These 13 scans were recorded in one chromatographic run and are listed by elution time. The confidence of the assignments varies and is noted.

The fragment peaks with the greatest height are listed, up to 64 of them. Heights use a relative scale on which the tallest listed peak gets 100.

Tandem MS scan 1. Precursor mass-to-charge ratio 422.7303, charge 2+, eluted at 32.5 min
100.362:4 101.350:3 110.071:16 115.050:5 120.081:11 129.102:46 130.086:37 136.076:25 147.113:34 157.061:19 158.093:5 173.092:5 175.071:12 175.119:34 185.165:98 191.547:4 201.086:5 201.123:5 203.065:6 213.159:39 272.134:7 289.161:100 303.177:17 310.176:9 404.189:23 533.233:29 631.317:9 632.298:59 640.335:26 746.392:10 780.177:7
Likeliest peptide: VLVEN[+0.9840]NR
Probability: 0.99
Modifications: deamidation on N5
Elemental formula: C35H61N11O13
Calculated monoisotopic mass: 843.4450 Da
Precursor mass error: +1.2 ppm
Intensity explained: 55%
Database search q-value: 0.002
From protein: Dynein heavy chain at 16F (Dhc16F, Q9VWZ3)
Position in protein: 1109-1115
Species: Drosophila melanogaster
Fragment assignments:
ion	m/z
y2	289.161
a2	185.165
y5	632.298
b2	213.159
y1	175.119
y4	533.233
y3	404.189
y2-NH3	272.134
y1-NH3	158.093

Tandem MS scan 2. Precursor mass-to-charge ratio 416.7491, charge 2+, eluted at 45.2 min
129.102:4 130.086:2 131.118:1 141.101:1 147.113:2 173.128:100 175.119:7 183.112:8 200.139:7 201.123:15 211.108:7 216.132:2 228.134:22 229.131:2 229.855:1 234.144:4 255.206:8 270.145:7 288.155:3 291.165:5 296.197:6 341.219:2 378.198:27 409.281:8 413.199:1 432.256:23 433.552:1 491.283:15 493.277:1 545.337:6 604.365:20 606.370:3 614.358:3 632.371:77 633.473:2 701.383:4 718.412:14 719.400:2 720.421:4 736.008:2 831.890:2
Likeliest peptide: LNLISGSK with an M+1 precursor
Probability: 0.99
Modifications: none
Elemental formula: C36H66N10O12
Calculated monoisotopic mass: 830.4862 Da
Intensity explained: 32%
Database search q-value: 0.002
From protein: Male fertility factor kl5 (kl-5, Q5LJN5)
Position in protein: 1714-1721
Species: Drosophila melanogaster
Fragment assignments:
ion	m/z
y4	378.198
b2	228.134
y6	604.365
y5	491.283
y7	718.412
a2	200.139
b2-NH3	211.108
y3	291.165
y1-H2O	129.102
y7-NH3	701.383
y2	234.144
y1	147.113
b3	341.219
y2-H2O	216.132
y1-NH3	130.086

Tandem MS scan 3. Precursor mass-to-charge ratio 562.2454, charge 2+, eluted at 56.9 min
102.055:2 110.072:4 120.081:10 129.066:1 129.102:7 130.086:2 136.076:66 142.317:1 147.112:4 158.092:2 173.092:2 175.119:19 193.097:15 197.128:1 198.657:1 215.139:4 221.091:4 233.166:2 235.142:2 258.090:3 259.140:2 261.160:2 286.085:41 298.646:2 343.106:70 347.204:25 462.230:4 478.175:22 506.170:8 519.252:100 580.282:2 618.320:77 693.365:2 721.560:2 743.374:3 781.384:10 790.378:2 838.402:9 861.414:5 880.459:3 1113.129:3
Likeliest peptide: C[+39.9949]AAGYVGDATR
Probability: 0.70
Other possibilities: something unlisted, probability 0.30
Fragment assignments:
ion	m/z
y5	519.252
y6	618.320
b4	343.106
Imm-Y	136.076
b3	286.085
y3	347.204
a5	478.175
y1	175.119
int GY-CO	193.097
y7	781.384
y8	838.402
b5	506.170
int GY	221.091
y4	462.230
a3	258.090
y2-NH3	259.140
y1-NH3	158.092
int AT	173.092
int AG	129.066

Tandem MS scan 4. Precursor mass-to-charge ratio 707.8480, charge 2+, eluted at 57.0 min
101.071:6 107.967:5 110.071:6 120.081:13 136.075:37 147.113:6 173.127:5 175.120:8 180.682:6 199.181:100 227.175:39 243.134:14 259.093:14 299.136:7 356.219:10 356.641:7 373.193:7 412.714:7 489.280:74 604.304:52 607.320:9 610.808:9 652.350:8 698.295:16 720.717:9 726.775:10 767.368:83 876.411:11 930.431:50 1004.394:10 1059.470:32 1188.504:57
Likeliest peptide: LIEEYYN[+0.9840]SLNR
Probability: 0.95
Modifications: deamidation on N7
Elemental formula: C63H95N15O22
Calculated monoisotopic mass: 1413.6776 Da
Precursor mass error: +2.7 ppm
Intensity explained: 78%
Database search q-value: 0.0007
Fragment assignments:
ion	m/z
a2	199.181
y6	767.368
y4	489.280
y9	1188.504
y5	604.304
y7	930.431
b2	227.175
Imm-Y	136.075
y8	1059.470
int EE	259.093
int IE	243.134
b3	356.219
y1	175.120

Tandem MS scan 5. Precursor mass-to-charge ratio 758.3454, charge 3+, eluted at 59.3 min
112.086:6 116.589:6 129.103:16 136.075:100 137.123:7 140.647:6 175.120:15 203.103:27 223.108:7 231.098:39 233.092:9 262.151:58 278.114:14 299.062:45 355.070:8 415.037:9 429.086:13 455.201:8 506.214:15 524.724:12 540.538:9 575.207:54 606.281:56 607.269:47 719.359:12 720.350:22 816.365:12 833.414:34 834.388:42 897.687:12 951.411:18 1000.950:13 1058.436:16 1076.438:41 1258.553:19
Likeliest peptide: TEVTDHETYLSYNITEN[+0.9840]SR
Probability: 0.90
Modifications: deamidation on N17
Elemental formula: C96H145N25O39
Calculated monoisotopic mass: 2272.0132 Da
Precursor mass error: +0.5 ppm
Intensity explained: 56%
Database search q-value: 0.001
From protein: AT05261p (CG31652, Q58CJ1)
Position in protein: 545-563
Species: Drosophila melanogaster
Fragment assignments:
ion	m/z
Imm-Y	136.075
y2	262.151
y5	607.269
y7	834.388
b9	1076.438
b2	231.098
a2	203.103
y6	720.350
b11-H2O	1258.553
b9-H2O	1058.436
y4	506.214
y1	175.120
int YN	278.114
Imm-R-NH3	112.086

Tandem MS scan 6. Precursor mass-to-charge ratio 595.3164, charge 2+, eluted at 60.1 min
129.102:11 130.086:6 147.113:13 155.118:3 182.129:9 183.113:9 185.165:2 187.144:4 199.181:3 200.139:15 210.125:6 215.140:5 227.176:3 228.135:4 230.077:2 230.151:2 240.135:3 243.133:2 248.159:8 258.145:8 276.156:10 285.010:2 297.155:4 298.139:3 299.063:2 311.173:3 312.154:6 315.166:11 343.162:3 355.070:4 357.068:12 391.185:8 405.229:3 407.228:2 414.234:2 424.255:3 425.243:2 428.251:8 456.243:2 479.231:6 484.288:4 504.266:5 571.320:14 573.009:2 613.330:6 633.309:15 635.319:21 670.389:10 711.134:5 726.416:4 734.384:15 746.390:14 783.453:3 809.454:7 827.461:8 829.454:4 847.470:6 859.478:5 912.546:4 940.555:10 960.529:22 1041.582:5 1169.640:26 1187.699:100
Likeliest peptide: GN[+0.9840]GLLVGVAGM[+15.9949]GK
Probability: 0.85
Other possibilities: something unlisted, probability 0.15
Modifications: deamidation on N2 and oxidation on M11
Elemental formula: C50H88N14O17S
Calculated monoisotopic mass: 1188.6173 Da
Precursor mass error: +0.8 ppm
Intensity explained: 24%
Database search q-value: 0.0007
From protein: Dynein heavy chain at 16F (Dhc16F, Q9VWZ3)
Position in protein: 2376-2388
Species: Drosophila melanogaster
Fragment assignments:
ion	m/z
y7	635.319
y8	734.384
y7-CH4SO	571.320
y1	147.113
a4	315.166
y1-H2O	129.102
y8-CH4SO	670.389
a5	428.251
y9	847.470
y1-NH3	130.086
y5	479.231
b4	343.162
b5	456.243
b3	230.077

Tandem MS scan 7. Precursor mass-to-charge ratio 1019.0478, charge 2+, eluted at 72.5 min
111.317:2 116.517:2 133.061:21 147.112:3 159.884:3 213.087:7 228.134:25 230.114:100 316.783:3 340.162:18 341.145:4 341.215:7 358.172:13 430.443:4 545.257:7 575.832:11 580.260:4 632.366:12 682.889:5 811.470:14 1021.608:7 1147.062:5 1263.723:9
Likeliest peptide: VQILDKNPIEITSEVQPN
Probability: 0.99
Modifications: none
Elemental formula: C89H149N23O31
Calculated monoisotopic mass: 2036.0790 Da
Precursor mass error: +1.0 ppm
Intensity explained: 89%
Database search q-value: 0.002
From protein: Apolipophorins (apolpp, Q9V496)
Position in protein: 2344-2361
Species: Drosophila melanogaster
Fragment assignments:
ion	m/z
y2	230.114
b2	228.134
y1	133.061
y3-H2O	340.162
b7	811.470
y3	358.172
b11++	632.366
b10++	575.832
b11	1263.723
b3	341.215
b9	1021.608
y2-NH3	213.087
b12++	682.889
y3-NH3	341.145

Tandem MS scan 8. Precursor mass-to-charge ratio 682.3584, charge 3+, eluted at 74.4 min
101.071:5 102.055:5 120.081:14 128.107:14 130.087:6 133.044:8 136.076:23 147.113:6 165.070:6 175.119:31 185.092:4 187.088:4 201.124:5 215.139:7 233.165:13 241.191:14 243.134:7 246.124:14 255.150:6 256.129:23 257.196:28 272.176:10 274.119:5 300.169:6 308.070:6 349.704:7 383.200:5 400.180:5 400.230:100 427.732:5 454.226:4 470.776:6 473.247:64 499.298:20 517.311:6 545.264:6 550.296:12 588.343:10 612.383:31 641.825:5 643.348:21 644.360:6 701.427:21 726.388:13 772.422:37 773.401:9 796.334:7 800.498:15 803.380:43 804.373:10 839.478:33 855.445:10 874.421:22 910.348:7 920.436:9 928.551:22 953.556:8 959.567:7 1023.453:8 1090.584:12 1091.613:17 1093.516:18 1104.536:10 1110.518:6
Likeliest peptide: VYIHNVLIM[+15.9949]AAC[+57.0215]GLPGGSR with an M+1 precursor
Probability: 0.90
Modifications: oxidation on M9 and carbamidomethylation on C12
Elemental formula: C89H146N26O25S2
Calculated monoisotopic mass: 2043.0394 Da
Intensity explained: 29%
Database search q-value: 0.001
From protein: Dynein heavy chain at 62B (Dhc62B, Q7KVA7)
Position in protein: 2016-2034
Species: Drosophila melanogaster
Fragment assignments:
ion	m/z
y5	473.247
y8	803.380
b7	839.478
y1	175.119
Imm-Y	136.076
y9	874.421
y7	643.348
b6	726.388
b9++	550.296
Imm-C(cam)	133.044

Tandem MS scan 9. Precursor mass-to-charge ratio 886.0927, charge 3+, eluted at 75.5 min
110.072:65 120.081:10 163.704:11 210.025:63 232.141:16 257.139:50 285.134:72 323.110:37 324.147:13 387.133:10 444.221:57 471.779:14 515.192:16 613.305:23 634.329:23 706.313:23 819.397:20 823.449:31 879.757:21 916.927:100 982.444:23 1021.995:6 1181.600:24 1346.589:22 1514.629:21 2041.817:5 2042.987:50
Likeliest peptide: HFTVQPIPC[+57.0215]EQHGYVLDLGSMAR with an M+1 precursor
Probability: 0.60
Other possibilities: something unlisted, probability 0.40
Fragment assignments:
ion	m/z
y16++	916.927
b2	285.134
Imm-H	110.072
a2	257.139
y18	2042.987
b7	823.449
y11	1181.600
y6	634.329
b5	613.305
p-H2O+++	879.757
int PC[+57.0215]EQ	515.192
int PC[+57.0215]E	387.133
Imm-F	120.081
y18++	1021.995

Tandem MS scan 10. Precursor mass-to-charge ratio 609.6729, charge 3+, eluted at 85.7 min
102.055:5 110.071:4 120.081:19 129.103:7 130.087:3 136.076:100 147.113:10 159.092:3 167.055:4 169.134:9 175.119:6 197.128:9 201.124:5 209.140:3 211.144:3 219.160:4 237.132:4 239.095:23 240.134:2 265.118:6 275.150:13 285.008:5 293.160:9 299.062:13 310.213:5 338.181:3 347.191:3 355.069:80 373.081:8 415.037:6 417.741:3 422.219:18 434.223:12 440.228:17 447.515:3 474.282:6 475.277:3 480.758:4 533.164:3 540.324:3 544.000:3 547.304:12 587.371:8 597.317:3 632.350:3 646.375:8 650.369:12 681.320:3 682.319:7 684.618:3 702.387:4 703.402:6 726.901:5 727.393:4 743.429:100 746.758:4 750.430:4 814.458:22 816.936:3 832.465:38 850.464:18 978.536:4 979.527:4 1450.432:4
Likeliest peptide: [+42.0106]-IHFPLVTYAPVISAEK
Probability: 0.90
Modifications: acetylation on the N-terminus
Elemental formula: C88H135N19O23
Calculated monoisotopic mass: 1825.9978 Da
Precursor mass error: -0.5 ppm
Intensity explained: 63%
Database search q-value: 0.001
Fragment assignments:
ion	m/z
y7	743.429
Imm-Y	136.076
b7-H2O	832.465
y8	814.458
Imm-F	120.081
b3-H2O	422.219
b3	440.228
b2-H2O	275.150
y5	547.304
y4	434.223
b5	650.369
y1	147.113
int PV-CO	169.134
b2	293.160
int PV	197.128
y6	646.375
y1-H2O	129.103
int TY	265.118
Imm-E	102.055
int PLV	310.213
int VT	201.124
Imm-H	110.071
y9-NH3++	480.758
y1-NH3	130.087
y3	347.191
int PL	211.144
b5-H2O	632.350

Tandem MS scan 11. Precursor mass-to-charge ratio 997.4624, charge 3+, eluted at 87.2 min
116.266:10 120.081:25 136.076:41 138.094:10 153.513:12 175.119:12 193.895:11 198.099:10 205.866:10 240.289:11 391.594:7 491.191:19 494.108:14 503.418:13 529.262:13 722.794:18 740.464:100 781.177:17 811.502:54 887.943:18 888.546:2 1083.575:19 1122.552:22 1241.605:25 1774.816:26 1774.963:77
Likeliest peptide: C[+57.0215]TVFC[+57.0215]DDVAM[+15.9949]PSKDTYGSQAPLELLR with an M+1 precursor
Probability: 0.55
Other possibilities: something unlisted, probability 0.45
Fragment assignments:
ion	m/z
y6	740.464
y7	811.502
Imm-Y	136.076
Imm-F	120.081
int PSKDT	529.262
y1	175.119

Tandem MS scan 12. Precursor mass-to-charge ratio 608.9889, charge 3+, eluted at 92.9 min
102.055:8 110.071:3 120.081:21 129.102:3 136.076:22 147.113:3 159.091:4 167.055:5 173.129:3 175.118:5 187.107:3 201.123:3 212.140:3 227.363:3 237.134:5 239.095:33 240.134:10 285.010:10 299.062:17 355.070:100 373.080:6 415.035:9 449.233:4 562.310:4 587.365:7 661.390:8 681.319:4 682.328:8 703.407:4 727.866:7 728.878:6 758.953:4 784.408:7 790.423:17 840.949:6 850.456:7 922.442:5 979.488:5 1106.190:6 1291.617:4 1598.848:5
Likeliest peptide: GSLLDDVTVIEVLNTSK with a sodium ion in place of a proton (+21.982 Da); the site is not settled
Probability: 0.90
From protein: Male fertility factor kl3 (kl-3, A8Y5B7)
Position in protein: 3736-3752
Species: Drosophila melanogaster
Fragment assignments:
ion	m/z
y7	790.423
b3-H2O	240.134
y6	661.390
Imm-E	102.055
y13++	727.866
y14++	784.408
y15++	840.949
b9	922.442
y4	449.233
y5	562.310
y3-H2O++	159.091
y1	147.113
y1-H2O	129.102

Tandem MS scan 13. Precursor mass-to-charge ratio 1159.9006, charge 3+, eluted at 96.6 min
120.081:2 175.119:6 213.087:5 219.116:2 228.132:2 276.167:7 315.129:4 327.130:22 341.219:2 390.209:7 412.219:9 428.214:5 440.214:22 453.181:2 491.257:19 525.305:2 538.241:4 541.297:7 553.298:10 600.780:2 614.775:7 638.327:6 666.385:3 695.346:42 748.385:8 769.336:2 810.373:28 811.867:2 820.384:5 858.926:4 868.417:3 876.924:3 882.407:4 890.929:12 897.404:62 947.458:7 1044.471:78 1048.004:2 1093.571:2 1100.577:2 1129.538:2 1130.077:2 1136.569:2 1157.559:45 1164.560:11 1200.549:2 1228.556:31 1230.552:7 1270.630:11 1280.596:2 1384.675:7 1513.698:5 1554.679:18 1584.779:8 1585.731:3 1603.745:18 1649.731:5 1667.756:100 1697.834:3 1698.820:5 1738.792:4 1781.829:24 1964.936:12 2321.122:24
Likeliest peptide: SM[+15.9949]FRPISMM[+31.9898]VPDNIIIAENLLFSDGFTNTR
Probability: 0.45
Other possibilities: SM[+15.9949]FRPISM[+31.9898]MVPDNIIIAENLLFSDGFTNTR, probability 0.40
Localization is not certain.
Fragment assignments (top candidate):
ion	m/z
b14	1667.756
y9	1044.471
y8	897.404
y10	1157.559
y6	695.346
b10	1228.556
y7	810.373
b20	2321.122
int PDN	327.130
int PDNI	440.214
y4	491.257
b13	1554.679
b17	1964.936
b15++	890.929
y11	1270.630
int PDNII	553.298
b6	748.385
y14	1584.779
y12	1384.675
y3	390.209
y2	276.167
b16++	947.458
b10++	614.775
y1	175.119
y5	638.327
int IAEN	428.214
y13	1513.698
int PD	213.087
b14-H2O	1649.731
b4	538.241
int AEN	315.129
b15-NH3++	882.407
y15	1697.834
int PDNIII	666.385
a10	1200.549
int NI	228.132
int NII	341.219
b13-NH3++	769.336
Imm-F	120.081

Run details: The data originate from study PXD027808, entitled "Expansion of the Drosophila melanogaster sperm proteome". Organism(s): Drosophila melanogaster. Sample conditions: strain: w1118; material: sperm from seminal vesicles; time: 7 days old; medium: cornmeal medium. The protease used was trypsin. The instrument in this experiment was Q Exactive.